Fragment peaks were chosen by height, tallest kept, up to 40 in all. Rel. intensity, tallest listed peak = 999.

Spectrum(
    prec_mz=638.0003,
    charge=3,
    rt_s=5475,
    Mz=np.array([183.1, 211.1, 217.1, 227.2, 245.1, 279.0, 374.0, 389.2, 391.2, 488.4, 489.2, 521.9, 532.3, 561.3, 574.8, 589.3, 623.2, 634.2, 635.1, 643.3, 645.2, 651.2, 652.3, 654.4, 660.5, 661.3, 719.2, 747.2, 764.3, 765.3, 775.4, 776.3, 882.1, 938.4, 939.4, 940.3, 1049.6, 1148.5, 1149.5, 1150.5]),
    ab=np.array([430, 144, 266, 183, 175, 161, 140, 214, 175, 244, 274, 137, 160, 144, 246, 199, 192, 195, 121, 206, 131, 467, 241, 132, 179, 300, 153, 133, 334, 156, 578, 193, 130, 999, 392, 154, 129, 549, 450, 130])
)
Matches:
- MLENYIPIYDATVIEK: firm
Error: +4.8 ppm | Share of listed intensity explained: 67% | Bonds covered: 9 of 15 | Protein: Glutamyl-tRNA(Gln) amidotransferase subunit A (gatA, D6GSC2) | Species: Filifactor alocis | Residues the ladder does not order: M1-L2, N4-Y5, P7-I8, T12-V13, I14-K16
Fragment matches: a2 217.1, b2 245.1, b3 374.0, y3 389.2, y10++ 574.8, y5 589.3, a5 623.2, b5-NH3 634.2, y6-NH3 643.3, b5 651.2, b5 isotope 652.3, y6 660.5, b6-NH3 747.2, b6 764.3, b6 isotope 765.3, y7 775.4, y7 isotope 776.3, y15-H2O++ 882.1, y8 938.4, y8 isotope 939.4, y10 1148.5, y10 isotope 1149.5

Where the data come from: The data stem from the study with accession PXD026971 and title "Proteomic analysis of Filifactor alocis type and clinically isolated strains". Origin (species): Filifactor alocis. Conditions of this sample: material: cells; medium: fastidious anaerobe agar; time: 3 days; extract: tryptic digest (PreOmics iST). Digested with trypsin. Acquired on Orbitrap Fusion with HCD. Fragment masses are of low resolution, good to about 0.5 m/z.